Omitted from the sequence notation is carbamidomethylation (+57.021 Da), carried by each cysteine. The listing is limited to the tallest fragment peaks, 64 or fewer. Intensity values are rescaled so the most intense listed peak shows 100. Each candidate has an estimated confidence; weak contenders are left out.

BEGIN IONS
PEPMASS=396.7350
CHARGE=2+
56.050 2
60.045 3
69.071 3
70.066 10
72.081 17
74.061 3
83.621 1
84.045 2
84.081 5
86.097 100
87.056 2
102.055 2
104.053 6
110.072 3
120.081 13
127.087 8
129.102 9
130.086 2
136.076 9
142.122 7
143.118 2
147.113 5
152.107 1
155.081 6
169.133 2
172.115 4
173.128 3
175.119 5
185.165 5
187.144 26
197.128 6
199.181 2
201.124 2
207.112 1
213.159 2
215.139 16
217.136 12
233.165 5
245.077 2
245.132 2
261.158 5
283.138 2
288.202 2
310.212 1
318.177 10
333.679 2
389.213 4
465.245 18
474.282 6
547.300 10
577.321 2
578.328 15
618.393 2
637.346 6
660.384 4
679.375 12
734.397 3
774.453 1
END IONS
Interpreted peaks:
ion	m/z
y_1	147.113
y_2	261.158
y_3	318.177
y_4	465.245
y_5	578.328
y_6	679.375
b_2	215.139
y_1-H2O	129.102
y_1-NH3	130.086
b_2-H2O	197.128
b_3-H2O	310.212
a_2	187.144
imm. T	74.061
imm. K-NH3	84.081
imm. L/I	86.097
imm. N	87.056
imm. F	120.081
Putative peptide: ITIFGNK, probability 99%
Modifications: none
Molecular formula: C37H61N9O10
Calculated monoisotopic mass: 791.4541 Da
Error: +1.6 ppm
Share of listed intensity explained: 59%
Cleavages seen: 6 of 6
Residues whose order the peaks leave open: none

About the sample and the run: Sample source (organism): Arabidopsis thaliana. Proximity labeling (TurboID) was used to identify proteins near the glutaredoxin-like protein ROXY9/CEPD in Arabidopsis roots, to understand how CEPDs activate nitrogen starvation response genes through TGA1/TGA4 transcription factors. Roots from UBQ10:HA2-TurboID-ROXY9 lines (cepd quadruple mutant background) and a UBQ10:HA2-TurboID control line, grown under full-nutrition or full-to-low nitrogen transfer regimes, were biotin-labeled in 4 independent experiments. Recorded for this sample: strain: Col-0; material: root; treatment: biotin 150 µM, 1 h; extract: streptavidin pull-down of biotinylated proteins. For digestion, trypsin was used. Instrument = Q Exactive HF. Charge deconvolution was applied to those fragments whose charge was readable.